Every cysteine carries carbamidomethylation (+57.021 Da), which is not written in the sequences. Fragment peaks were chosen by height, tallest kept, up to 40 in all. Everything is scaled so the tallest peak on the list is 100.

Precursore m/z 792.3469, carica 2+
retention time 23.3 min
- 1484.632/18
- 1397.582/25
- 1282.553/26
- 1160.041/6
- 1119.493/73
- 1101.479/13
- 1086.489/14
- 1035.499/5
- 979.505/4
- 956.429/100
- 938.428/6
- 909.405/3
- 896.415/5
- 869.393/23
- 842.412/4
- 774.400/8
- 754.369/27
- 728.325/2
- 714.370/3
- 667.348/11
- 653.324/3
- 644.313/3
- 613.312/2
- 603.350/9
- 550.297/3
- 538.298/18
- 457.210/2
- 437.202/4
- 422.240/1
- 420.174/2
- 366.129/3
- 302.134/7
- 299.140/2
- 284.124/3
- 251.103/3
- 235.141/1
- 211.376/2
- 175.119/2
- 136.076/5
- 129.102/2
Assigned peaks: y(1) +R 175.119, y(4) +YLS 538.298, y(5) +D 653.324, y(6) +T 754.369, y(7) +D 869.393, y(8) +S 956.429, y(9) +Y 1119.493, y(10) +Y 1282.553, y(11) +D 1397.582, b(3) +VSD 302.134, y(8)-H2O 938.428, y(9)-H2O 1101.479, b(3)-H2O 284.124, internal YS 251.103, internal SDY 366.129, imm(Y) 136.076
Rank 1: VSDYYSDTDYLSR
Match confidence: confident, 99%
Formula: C69H98N16O27 | Calculated monoisotopic mass: 1582.6787 Da | Mass error: +0.3 ppm | Share of listed intensity explained: 74% | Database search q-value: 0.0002 | Protein: SAM domain-containing protein (PPAR00522_LOCUS8992, A0A7S0UYY4) | Protein positions: 2-14 | Neutral mass: 1582.679 Da | Order not fixed by the main ion series: V1-S2, Y10-S12

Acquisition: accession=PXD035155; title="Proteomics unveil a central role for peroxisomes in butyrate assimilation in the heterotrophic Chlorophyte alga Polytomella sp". Taxonomy: Polytomella sp. SAG 198.80. Experimental condition: strain: SAG 198.80; material: cells; medium: HBP medium with butyrate (1 gC/L); time: exponential growth phase. Enzyme: trypsin. Spectra from Q Exactive HF.